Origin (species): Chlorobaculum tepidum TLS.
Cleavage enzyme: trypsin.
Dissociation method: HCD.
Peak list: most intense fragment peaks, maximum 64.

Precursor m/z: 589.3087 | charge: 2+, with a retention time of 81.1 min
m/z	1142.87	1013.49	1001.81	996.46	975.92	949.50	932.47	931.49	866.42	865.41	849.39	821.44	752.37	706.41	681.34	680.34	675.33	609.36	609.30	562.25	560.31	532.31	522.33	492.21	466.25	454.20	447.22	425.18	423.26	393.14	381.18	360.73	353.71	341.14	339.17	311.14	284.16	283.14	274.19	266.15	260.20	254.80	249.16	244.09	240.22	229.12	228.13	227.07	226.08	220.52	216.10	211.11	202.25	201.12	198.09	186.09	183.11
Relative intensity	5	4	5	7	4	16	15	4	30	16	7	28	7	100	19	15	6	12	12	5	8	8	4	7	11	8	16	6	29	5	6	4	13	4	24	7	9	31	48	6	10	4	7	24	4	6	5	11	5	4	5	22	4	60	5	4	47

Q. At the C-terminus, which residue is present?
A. The residue is lysine (K).

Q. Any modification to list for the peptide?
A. Modifications to report: none.

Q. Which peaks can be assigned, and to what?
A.
- 260.20: y2 +IK
- 423.26: y3 +Y
- 522.33: y4 +V
- 609.36: y5 +S
- 706.41: y6 +P
- 353.71: y6(2+)
- 821.44: y7 +D
- 949.50: y8 +Q
- 229.12: b2 +EV
- 931.49: y8-H2O
- 932.47: y8-NH3
- 466.25: y8-H2O(2+)
- 211.11: b2-H2O
- 339.17: b3-H2O
- 454.20: b4-H2O
- 1013.49: b9-H2O
- 201.12: a2
- 216.10: int(QD-CO)
- 228.13: int(VQ)
- 244.09: int(QD)
- 266.15: int(PSV-H2O)
- 284.16: int(PSV)
- 341.14: int(QDP)
- 447.22: int(PSVY)
- 560.31: int(PSVYI)

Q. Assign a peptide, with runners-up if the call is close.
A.
  EVQDPSVYIK, probability 99%
Another precursor seems to contribute: YFNAAGYDVR, 2+, precursor 588.28. Ions: y2 274.19, b2 311.14, b3 425.18, y5 609.30, y6 680.34, y8 865.41